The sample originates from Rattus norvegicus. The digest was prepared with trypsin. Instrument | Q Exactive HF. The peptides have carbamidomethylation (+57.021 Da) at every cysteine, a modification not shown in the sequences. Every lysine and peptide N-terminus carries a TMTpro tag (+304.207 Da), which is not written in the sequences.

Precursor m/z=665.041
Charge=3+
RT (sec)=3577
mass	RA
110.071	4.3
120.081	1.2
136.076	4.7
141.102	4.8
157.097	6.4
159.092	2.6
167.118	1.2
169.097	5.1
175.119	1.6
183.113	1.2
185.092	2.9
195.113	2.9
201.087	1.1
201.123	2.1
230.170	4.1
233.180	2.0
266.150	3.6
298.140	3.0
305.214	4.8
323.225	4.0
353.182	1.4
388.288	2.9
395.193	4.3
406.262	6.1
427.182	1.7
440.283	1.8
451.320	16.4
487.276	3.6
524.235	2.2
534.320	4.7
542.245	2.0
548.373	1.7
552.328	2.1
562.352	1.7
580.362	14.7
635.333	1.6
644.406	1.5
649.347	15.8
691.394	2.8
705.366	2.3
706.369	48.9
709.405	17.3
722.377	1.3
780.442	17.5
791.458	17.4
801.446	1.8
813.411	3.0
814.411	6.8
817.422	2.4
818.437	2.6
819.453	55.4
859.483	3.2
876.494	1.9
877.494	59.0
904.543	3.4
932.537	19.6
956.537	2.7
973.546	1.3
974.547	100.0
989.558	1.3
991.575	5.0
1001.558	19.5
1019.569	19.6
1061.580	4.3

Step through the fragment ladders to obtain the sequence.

With a charge of 3+, the precursor at m/z 665.041 amounts to 1992.101 Da as a neutral molecule.

y series | from C-terminus | start H2O + H+ (19.018):
y1 451.320: +432.302 = K(+304.21)
y2 580.362: +129.042 = E
y3 709.405: +129.043 = E
y4 780.442: +71.037 = A
y5 877.494: +97.052 = P
y6 974.547: +97.053 = P
y7 1061.580: +87.033 = S
Step from the last y ion to MH+: 931.53 = residues left unassigned

Beginning at a proton (1.007), read the b ions from the N-terminus:
b1 406.262: +405.255 = T with the terminal +304.21
b2 534.320: +128.058 = Q
b3 649.347: +115.027 = a mass that would fit D
b4 706.369: +57.022 = G
b5 819.453: +113.084 = L/I
b6 932.537: +113.084 = L/I
b7 1019.569: +87.032 = S

What the steps support is TQ[115.027 Da]GLLSPPAEEK; they leave the rest open. Leu and Ile weigh the same, so both are written L.

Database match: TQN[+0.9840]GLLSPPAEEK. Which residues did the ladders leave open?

N[+0.9840] weighs 115.027, for the gap of 115.027.
Its calculated mass is 1992.102 Da, and the precursor gives 1992.101.

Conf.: firm
Annotated peaks: PA-CO internal at 141.102, SP-CO internal at 157.097, PP-CO internal at 167.118, PA internal at 169.097, LS-H2O internal at 183.113, SP internal at 185.092, PP internal at 195.113, AE internal at 201.087, LS internal at 201.123, PPA internal at 266.150, PAE internal at 298.140, tag ion at 305.214, SPPA internal at 353.182, PPAE internal at 395.193, b1 at 406.262, PAEE internal at 427.182, y1 at 451.320, PPAEE internal at 524.235, b2 at 534.320, y2-H2O at 562.352, y2 at 580.362, b3 at 649.347, y3-H2O at 691.394, b4 at 706.369, y3 at 709.405, y4 at 780.442, a5 at 791.458, b5-H2O at 801.446, b5 at 819.453, y5-H2O at 859.483, y5 at 877.494, a6 at 904.543, b6 at 932.537, y6-H2O at 956.537, y6 at 974.547, a7 at 991.575, b7-H2O at 1001.558, b7 at 1019.569, y7 at 1061.580